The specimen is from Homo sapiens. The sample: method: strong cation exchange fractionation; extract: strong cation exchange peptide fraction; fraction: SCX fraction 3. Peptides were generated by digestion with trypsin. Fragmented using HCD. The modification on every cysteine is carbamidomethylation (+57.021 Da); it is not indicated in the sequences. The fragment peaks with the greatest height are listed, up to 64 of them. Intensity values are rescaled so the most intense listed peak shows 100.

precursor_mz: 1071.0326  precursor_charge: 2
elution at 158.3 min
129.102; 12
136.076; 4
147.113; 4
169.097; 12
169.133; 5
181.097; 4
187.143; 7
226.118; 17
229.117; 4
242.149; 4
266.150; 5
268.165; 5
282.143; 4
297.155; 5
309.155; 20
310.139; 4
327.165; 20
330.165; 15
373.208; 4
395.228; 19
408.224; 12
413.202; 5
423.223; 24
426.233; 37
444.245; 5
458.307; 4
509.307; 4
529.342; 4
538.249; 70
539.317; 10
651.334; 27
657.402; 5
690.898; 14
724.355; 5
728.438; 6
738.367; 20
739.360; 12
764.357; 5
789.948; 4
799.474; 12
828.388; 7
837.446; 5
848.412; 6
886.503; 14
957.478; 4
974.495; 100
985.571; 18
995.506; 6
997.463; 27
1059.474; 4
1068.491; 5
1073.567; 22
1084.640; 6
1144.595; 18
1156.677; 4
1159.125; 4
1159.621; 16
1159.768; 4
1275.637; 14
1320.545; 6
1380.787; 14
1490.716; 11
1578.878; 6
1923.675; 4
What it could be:
#1 (pyro)-QPTIDLSQMAVPIQMTQEK, almost certain
Mods: cyclisation to pyroglutamate on the N-terminus; Calculated mass: 2140.0544 Da; Precursor mass error: -1.8 ppm; Explained intensity: 55%; Bonds covered: 11 of 18; Source protein: BRCA2-interacting transcriptional repressor EMSY (EMSY, Q7Z589); Residues: 797-815; Taxon: Homo sapiens; Neutral mass: 2140.051 Da; Order not shown by the fragments: Q1-T3, P12-I13, Q14-E18
Fragment matches:
129.102 → y1-18
147.113 → y1
181.097 → a2
229.117 → int(ID)
242.149 → int(IQ)
268.165 → int(AVP)
282.143 → a3
310.139 → b3
330.165 → int(TID)
395.228 → a4
423.223 → b4
538.249 → b5
651.334 → b6
738.367 → b7
764.357 → y6
848.412 → b8-18
957.478 → y8-17
974.495 → y8
997.463 → b9
1068.491 → b10
1073.567 → y9
1144.595 → y10
1275.637 → y11
1490.716 → y13